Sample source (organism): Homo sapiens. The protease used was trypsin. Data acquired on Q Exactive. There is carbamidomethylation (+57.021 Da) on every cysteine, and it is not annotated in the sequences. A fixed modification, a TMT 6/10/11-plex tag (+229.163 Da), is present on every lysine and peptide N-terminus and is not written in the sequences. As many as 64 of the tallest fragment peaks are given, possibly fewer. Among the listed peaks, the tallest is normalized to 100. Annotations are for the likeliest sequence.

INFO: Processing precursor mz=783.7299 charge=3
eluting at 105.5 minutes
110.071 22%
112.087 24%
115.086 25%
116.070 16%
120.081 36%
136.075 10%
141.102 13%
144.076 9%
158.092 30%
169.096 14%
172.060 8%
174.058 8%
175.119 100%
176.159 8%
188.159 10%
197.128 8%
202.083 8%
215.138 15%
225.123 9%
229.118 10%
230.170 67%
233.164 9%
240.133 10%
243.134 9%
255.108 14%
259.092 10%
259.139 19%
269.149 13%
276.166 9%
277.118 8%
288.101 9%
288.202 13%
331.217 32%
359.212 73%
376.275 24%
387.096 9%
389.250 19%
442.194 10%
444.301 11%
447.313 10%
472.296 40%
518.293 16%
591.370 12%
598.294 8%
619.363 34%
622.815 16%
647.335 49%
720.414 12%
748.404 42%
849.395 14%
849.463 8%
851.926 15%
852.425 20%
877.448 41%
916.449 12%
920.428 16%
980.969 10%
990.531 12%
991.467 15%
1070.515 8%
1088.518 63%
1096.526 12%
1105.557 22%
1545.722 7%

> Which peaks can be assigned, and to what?
175.119 is y(1), 359.212 is b(1), 230.170 is tag ion, 1088.518 is y(10), 647.335 is y(5), 748.404 is b(4), 877.448 is b(5), 472.296 is b(2), 120.081 is immonium F, 619.363 is b(3), 331.217 is a(1), 158.092 is y(1)-NH3, 112.087 is immonium R-NH3, 1105.557 is b(7), 852.425 is b(13)²⁺ isotope, 389.250 is y(3), 259.139 is y(2)-NH3, 622.815 is y(11)²⁺, 920.428 is y(8), 518.293 is y(4), 851.926 is b(13)²⁺, 215.138 is LT internal, 991.467 is y(9), 169.096 is PA internal, 849.395 is y(7), 141.102 is PA-CO internal, 990.531 is b(6), 916.449 is b(14)²⁺, 720.414 is a(4), 591.370 is a(3), 444.301 is a(2), 259.092 is EE internal, 980.969 is b(15)²⁺, 240.133 is PAA internal, 229.118 is LD internal, 442.194 is PAASD internal, 225.123 is EL-H2O internal, 276.166 is y(2), 243.134 is EL internal, 1070.515 is y(10)-H2O, 197.128 is LT-H2O internal, 277.118 is FE internal

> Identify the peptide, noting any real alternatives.
  ELFEELDRPAASDEELTR	99%

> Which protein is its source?
Probable ATP-dependent RNA helicase DHX37 (DHX37, Q8IY37), residues 811 to 828.

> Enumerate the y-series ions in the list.
y1, y2, y3, y4, y5, y7, y8, y9, y10 and y11.

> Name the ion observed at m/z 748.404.
You are looking at b(4) at m/z 748.404, which corresponds to the first 4 residues (ELFE), charge 1+.

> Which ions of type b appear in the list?
b1, b2, b3, b4, b5, b6, b7, b13, b14 and b15.